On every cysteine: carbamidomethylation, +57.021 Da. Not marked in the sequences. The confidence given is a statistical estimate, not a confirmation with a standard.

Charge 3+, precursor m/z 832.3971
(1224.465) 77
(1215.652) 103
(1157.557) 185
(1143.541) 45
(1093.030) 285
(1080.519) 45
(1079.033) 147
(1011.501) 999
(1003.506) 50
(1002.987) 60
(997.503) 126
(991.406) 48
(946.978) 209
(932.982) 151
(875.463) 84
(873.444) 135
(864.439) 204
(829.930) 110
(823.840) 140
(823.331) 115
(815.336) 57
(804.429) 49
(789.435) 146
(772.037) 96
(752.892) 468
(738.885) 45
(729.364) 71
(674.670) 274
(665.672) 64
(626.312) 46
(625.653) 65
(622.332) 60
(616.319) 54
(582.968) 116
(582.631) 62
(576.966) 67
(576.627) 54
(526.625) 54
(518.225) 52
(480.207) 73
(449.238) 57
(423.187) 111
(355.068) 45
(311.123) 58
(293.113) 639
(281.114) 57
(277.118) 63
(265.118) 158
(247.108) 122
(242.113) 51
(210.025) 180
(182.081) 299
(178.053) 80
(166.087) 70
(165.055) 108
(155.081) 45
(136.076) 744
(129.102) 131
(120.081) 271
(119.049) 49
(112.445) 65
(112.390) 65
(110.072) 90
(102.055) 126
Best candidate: HKEREQPPRFAQPGSFEYEY
Confidence in the match: very likely, 90%
Monoisotopic mass: 2494.1666 Da
Explained intensity: 57%
Backbone bonds with an ion: 7 of 19
Taxon: Homo sapiens
Measured neutral mass: 2494.169 Da
Fragment matches: {"imm(E)": 102.055, "imm(H)": 110.072, "imm(F)": 120.081, "imm(Y)": 136.076, "int. PG": 155.081, "y1": 182.081, "int. PGS": 242.113, "int. FE": 277.118, "y2-18": 293.113, "y2": 311.123, "int. PGSFE": 518.225, "b12^2+": 752.892, "b14^2+": 829.930, "b15-18^2+": 864.439, "b15^2+": 873.444, "b16^2+": 946.978, "y8": 991.406, "b17-17^2+": 1002.987, "b17^2+": 1011.501, "b18^2+": 1093.030, "b19^2+": 1157.557}

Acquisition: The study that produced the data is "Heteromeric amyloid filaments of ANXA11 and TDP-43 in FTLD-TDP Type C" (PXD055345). Source species: Homo sapiens. Experimental condition: material: prefrontal cortex, sarkosyl-insoluble filament extract; clinical group: FTLD-TDP type C; extract: sarkosyl-insoluble, chymotrypsin digest; fraction: 3. Peptides were generated by digestion with chymotrypsin. Tandem mass spectra were obtained on Q Exactive Plus by means of HCD fragmentation.